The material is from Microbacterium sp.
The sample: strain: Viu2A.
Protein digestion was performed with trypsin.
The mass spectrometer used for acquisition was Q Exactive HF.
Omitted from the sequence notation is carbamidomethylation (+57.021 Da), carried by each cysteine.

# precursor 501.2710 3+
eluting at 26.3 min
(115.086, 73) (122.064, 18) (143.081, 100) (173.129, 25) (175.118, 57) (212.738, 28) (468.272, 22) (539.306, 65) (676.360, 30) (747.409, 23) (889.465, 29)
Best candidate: AAQTVAAAAAHAGVHR [0.90]
Modifications: none
Theoretical neutral mass: 1500.7910 Da
Explained intensity: 85%
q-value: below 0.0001
Observed mass: 1500.791 Da
Identified fragments:
(115.086, 73)(a2) (122.064, 18)(unknown) (143.081, 100)(b2) (173.129, 25)(unknown) (175.118, 57)(y1) (212.738, 28)(unknown) (468.272, 22)(y4) (539.306, 65)(y5) (676.360, 30)(y6) (747.409, 23)(y7) (889.465, 29)(y9)